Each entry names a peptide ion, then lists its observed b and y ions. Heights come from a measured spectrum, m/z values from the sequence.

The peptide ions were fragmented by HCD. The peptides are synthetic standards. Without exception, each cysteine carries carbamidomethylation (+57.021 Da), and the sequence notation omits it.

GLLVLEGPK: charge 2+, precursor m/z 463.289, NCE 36
> 147.113, 7 y1
> 171.113, 34 b2
> 244.166, 37 y2
> 284.197, 18 b3
> 301.187, 100 y3
> 430.230, 36 y4
> 543.314, 85 y5
> 642.382, 77 y6
> 755.466, 49 y7

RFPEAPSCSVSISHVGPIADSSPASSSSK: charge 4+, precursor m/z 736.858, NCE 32
> 147.113, 9 y1
> 234.145, 6 y2
> 301.158, 4 b5^2
> 304.177, 4 b2
> 321.177, 6 y3
> 332.169, 41 y7^2
> 349.685, 8 b6^2
> 375.685, 6 y8^2
> 393.201, 10 b7^2
> 408.209, 10 y4
> 473.216, 5 b8^2
> 495.241, 17 y5
> 516.732, 4 b9^2
> 519.249, 5 b14^3
> 530.272, 22 b4
> 552.272, 3 b15^3
> 566.278, 18 y6
> 601.309, 74 b5
> 609.782, 6 b11^2
> 617.302, 3 y13^2
> 663.331, 100 y7
> 698.362, 3 b6
> 709.840, 4 b13^2
> 732.357, 6 b21^3
> 750.363, 20 y8
> 763.876, 4 y16^2
> 778.370, 14 b14^2
> 785.394, 27 b7
> 807.392, 9 y17^2
> 827.904, 13 b15^2
> 837.395, 20 y9
> 856.415, 44 b16^2
> 863.934, 6 y18^2
> 904.941, 4 b17^2
> 907.450, 25 y19^2
> 945.425, 8 b8
> 952.422, 24 y10
> 956.984, 8 y20^2
> 961.483, 17 b18^2
> 997.002, 7 b19^2
> 1000.500, 12 y21^2
> 1023.459, 15 y11
> 1032.457, 15 b9
> 1054.515, 10 b20^2
> 1080.516, 5 y22^2
> 1098.031, 4 b21^2
> 1124.031, 3 y23^2
> 1131.525, 6 b10
> 1218.557, 4 b11
> 1233.596, 7 y13
> 1272.598, 4 y26^2
> 1290.617, 15 y14
> 1389.686, 4 y15
> 1418.673, 4 b13

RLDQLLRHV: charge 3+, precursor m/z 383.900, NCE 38
> 118.086, 7 y1
> 255.145, 22 y2
> 270.192, 24 b2
> 385.219, 100 b3
> 411.246, 15 y3
> 448.277, 7 b7^2
> 513.278, 30 b4
> 524.330, 31 y4
> 626.362, 6 b5
> 637.414, 7 y5
> 739.446, 6 b6